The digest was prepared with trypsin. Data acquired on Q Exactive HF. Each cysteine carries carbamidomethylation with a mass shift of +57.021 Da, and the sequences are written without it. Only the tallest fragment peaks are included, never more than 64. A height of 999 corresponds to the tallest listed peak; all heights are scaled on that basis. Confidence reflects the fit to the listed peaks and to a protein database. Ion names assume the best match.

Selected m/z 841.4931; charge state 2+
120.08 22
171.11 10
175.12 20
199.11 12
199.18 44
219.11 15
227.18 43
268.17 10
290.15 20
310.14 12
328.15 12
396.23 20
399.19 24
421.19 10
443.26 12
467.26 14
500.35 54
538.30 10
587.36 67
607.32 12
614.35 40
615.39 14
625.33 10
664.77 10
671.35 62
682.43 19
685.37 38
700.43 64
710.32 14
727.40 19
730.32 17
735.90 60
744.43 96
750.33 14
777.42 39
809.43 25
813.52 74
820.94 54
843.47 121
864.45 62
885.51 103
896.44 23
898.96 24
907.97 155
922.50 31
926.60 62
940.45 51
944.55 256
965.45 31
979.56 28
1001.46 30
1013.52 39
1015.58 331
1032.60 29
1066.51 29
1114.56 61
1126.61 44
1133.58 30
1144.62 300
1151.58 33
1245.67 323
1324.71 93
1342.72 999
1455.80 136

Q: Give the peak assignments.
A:
mz,ion
175.12,y1
500.35,y4
615.39,y5
744.43,y6
944.55,y8
1015.58,y9
1144.62,y10
1245.67,y11
1342.72,y12
1455.80,y13
227.18,b2
727.40,y6-NH3
1126.61,y10-H2O
1324.71,y12-H2O
199.18,a2
171.11,internal-PT-CO
199.11,internal-PT
310.14,internal-PTE-H2O
328.15,internal-PTE
399.19,internal-PTEA

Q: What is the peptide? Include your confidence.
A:
- LILPTEATVEDLLVR	99%

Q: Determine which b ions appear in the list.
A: b2.

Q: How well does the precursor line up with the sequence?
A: Error in ppm: +3.2 (calculated m/z 841.4904).